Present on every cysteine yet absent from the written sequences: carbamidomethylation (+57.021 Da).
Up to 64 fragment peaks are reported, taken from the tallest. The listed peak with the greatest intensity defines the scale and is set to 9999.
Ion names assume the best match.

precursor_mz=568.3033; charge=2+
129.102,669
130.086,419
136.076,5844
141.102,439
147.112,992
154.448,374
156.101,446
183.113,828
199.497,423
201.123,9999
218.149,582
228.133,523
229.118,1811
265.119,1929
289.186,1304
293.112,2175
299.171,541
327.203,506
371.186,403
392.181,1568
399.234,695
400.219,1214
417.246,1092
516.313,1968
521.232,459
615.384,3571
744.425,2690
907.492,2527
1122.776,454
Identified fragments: 147.112 [y1 +K], 218.149 [y2 +A], 289.186 [y3 +A], 417.246 [y4 +Q], 516.313 [y5 +V], 615.384 [y6 +V], 744.425 [y7 +E], 907.492 [y8 +Y], 229.118 [b2 +DI], 392.181 [b3 +Y], 129.102 [y1-H2O], 130.086 [y1-NH3], 399.234 [y4-H2O], 400.219 [y4-NH3], 201.123 [a2], 228.133 [internal VQ], 265.119 [internal YE-CO], 293.112 [internal YE], 299.171 [internal VQA], 327.203 [internal VVQ], 136.076 [immonium Y]
Proposed sequence: DIYEVVQAAK, secure
Modifications: none
Molecular formula: C51H82N12O17
Precursor error: -0.0 ppm
Bond coverage: 8 of 9
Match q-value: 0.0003
Neutral mass: 1134.592 Da
Stretches of unproven order: D1-I2

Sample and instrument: Enzyme used for proteolysis: trypsin. The mass spectrometer used was Q Exactive HF, with HCD as the fragmentation method.